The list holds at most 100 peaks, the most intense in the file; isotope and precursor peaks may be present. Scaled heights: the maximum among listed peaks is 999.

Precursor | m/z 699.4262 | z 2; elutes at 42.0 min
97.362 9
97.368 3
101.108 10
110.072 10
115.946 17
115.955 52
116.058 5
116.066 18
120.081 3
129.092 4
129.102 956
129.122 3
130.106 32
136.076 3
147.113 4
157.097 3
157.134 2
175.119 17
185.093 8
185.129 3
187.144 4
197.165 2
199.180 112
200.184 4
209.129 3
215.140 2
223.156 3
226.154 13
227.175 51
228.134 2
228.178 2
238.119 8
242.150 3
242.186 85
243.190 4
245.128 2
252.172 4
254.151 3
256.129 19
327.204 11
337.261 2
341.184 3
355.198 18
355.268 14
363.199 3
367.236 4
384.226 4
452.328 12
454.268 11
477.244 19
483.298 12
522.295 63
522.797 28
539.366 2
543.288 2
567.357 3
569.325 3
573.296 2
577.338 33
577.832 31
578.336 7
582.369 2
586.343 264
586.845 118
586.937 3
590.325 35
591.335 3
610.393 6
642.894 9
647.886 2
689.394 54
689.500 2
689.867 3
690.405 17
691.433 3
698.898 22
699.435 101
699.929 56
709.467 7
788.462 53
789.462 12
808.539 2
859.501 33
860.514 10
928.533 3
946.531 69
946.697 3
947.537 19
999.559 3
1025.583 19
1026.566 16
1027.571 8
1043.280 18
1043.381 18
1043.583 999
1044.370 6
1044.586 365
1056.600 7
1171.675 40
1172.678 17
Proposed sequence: LLKPSAVVINTSR
ID confidence: 99%
PTMs: none
Calculated mass: 1396.8402 Da
Precursor mass error: -1.7 ppm
Bonds covered: 10 of 12
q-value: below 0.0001
Source protein: Glyoxylate reductase (Pden_1941, A1B3E0)
Location: 239-251
Organism: Paracoccus denitrificans
Precursor neutral mass: 1396.838 Da
Order taken from the database: T11-S12
What each peak is: 175.119 [y1], 363.199 [y3], 477.244 [y4], 590.325 [y5], 689.394 [y6], 788.462 [y7], 859.501 [y8], 946.531 [y9], 1043.583 [y10], 522.295 [y10 2+], 1171.675 [y11], 586.343 [y11 2+], 227.175 [b2], 355.268 [b3], 452.328 [b4], 610.393 [b6], 709.467 [b7], 573.296 [y5-NH3], 1026.566 [y10-NH3], 577.338 [y11-H2O 2+], 577.832 [y11-NH3 2+], 337.261 [b3-H2O], 199.180 [a2], 157.097 [internal-PS-CO], 185.093 [internal-PS], 226.154 [internal-KP], 228.134 [internal-IN], 238.119 [internal-PSA-H2O], 242.186 [internal-LK], 256.129 [internal-PSA], 327.204 [internal-VIN], 355.198 [internal-PSAV], 384.226 [internal-KPSA], 454.268 [internal-PSAVV], 101.108 [imm(K)], 200.184 [a2 M+1], 228.178 [b2 M+1], 243.190 [internal-LK M+1], 522.797 [y10 2+ M+1], 578.336 [y11-NH3 2+ M+1], 586.845 [y11 2+ M+1], 789.462 [y7 M+1], 947.537 [y9 M+1], 1027.571 [y10-NH3 M+1], 1044.586 [y10 M+1], 1172.678 [y11 M+1]

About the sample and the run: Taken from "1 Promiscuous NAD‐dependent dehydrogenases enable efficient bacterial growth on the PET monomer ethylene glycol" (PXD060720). The sample under study is from Paracoccus denitrificans SD1. The enzyme used for digestion was trypsin. MS2 spectra: HCD, acquired on Orbitrap Exploris 480.